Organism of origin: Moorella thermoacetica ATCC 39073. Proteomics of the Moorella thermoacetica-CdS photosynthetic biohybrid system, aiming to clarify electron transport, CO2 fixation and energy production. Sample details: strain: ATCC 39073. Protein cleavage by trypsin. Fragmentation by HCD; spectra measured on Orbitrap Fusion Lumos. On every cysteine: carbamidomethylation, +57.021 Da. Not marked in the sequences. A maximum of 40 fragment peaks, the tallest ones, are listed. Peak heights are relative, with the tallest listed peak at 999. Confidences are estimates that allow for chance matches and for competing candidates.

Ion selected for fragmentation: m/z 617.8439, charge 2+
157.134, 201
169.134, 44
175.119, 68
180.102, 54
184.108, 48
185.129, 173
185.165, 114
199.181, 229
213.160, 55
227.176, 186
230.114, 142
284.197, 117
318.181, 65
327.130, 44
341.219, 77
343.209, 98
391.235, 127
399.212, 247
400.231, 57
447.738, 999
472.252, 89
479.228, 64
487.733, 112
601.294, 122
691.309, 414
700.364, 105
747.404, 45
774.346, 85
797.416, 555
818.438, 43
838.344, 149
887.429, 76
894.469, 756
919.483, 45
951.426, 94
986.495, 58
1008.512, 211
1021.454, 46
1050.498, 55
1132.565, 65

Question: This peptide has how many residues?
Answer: 11 residues long.

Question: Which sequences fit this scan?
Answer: LLNPPVEEPAR, probability 0.99

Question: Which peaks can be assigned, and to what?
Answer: y1 (175.119); y3 (343.209); y4 (472.252); y5 (601.294); y6 (700.364); y7 (797.416); y7++ (399.212); y8 (894.469); y8++ (447.738); y9 (1008.512); b2 (227.176); b3 (341.219); a2 (199.181)
Apparently also in the isolation window: AIVIM(+15.99)PDNMSK/2 at m/z 617.81, with b2 (185.129); b3 (284.197); y4 (479.228); y6 (691.309); y7 (838.344); y8 (951.426); y9 (1050.498)